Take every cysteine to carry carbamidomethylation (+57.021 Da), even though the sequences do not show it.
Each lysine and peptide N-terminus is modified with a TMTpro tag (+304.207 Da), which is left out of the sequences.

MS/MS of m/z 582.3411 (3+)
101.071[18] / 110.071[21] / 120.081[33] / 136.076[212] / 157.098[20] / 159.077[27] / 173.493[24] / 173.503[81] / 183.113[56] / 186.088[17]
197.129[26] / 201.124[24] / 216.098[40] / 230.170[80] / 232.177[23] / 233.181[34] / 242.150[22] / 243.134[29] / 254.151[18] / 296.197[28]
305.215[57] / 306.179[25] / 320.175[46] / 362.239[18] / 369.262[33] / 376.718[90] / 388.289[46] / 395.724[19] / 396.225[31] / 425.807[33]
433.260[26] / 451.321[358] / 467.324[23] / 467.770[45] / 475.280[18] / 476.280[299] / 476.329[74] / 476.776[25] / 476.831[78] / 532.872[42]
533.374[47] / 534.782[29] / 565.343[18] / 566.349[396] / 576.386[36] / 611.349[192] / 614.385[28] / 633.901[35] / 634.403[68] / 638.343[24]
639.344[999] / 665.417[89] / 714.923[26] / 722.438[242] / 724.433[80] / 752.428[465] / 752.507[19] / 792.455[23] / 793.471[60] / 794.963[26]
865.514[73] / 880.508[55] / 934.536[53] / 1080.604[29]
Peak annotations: y1 451.32; y2 566.35; y3 665.42; y4 722.44; y5 793.47; y6 880.51; b1 362.24; b2 476.28; b3 639.34; b4 752.43; b5 865.51; b8 1080.60; b6-H2O 934.54; a3 611.35; a4 724.43; internal GV 157.10; internal SA 159.08; internal LS-H2O 183.11; internal LS 201.12; internal SAG 216.10; immonium Y 136.08; whole tag 305.22
Putative peptide: GNYILSAGVDK
Conf.: almost certain, 99%
Formula: C66[13C]14H131N15[15N]4O23; Mass error: -0.1 ppm; Backbone bonds with an ion: 10 of 10; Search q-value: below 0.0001; Protein: F-box-like/WD repeat-containing protein TBL1X (Tbl1x, Q9QXE7); Protein positions: 291-301

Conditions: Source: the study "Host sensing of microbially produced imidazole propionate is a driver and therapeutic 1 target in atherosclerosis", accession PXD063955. Material from Mus musculus was analysed. Proteolytic enzyme: trypsin. Acquisition details: instrument Orbitrap Fusion, fragmentation HCD.